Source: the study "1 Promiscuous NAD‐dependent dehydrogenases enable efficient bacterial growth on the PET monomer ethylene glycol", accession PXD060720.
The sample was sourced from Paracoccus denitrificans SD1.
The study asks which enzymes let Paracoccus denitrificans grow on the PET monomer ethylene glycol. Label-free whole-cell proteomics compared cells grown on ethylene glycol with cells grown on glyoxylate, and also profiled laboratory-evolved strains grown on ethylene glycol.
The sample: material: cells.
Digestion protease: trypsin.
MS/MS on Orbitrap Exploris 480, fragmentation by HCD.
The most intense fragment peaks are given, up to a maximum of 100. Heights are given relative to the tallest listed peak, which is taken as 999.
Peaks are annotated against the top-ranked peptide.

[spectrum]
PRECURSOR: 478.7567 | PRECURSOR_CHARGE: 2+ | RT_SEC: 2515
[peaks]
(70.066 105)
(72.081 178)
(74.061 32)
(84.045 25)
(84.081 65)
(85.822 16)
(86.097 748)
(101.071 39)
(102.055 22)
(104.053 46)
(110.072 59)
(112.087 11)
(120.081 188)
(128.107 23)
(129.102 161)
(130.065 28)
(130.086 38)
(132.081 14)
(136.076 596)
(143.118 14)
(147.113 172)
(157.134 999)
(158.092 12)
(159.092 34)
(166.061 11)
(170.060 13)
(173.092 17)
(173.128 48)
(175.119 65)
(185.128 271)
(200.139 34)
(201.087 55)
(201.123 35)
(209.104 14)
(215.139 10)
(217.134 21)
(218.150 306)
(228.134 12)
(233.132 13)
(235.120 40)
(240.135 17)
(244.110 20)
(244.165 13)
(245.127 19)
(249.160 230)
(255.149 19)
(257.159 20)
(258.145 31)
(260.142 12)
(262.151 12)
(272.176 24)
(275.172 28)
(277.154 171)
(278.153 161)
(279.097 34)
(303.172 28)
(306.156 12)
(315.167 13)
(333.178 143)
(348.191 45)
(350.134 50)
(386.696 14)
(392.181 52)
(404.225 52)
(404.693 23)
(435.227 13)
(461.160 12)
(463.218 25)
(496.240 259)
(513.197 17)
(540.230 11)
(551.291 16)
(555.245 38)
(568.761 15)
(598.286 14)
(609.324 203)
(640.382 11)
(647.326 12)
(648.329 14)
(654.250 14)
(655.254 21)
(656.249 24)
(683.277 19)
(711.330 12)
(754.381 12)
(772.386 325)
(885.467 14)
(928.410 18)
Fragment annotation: 84.081 -> Imm-K-NH3, 86.097 -> Imm-L/I, 129.102 -> y1-H2O, 130.086 -> y1-NH3, 136.076 -> Imm-Y, 147.113 -> y1, 157.134 -> a2, 185.128 -> b2, 200.139 -> y2-H2O, 201.123 -> y2-NH3, 218.150 -> y2, 249.160 -> int LY-CO, 277.154 -> int LY, 279.097 -> int YD, 315.167 -> y3-H2O, 333.178 -> y3, 348.191 -> b3, 350.134 -> int YDA, 386.696 -> y6 2+, 392.181 -> int LYD, 463.218 -> int LYDA, 496.240 -> y4, 555.245 -> int YLYD, 609.324 -> y5, 754.381 -> y6-H2O, 772.386 -> y6, 885.467 -> y7
Peptide call: ALYLYDAK 0.99
Modifications: none; Monoisotopic mass: 955.5015 Da; Explained intensity: 73%; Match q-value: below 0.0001; From protein: ErfK/YbiS/YcfS/YnhG family protein (Pden_0522, A1AZE0); Species: Paracoccus denitrificans; Order not shown by the fragments: none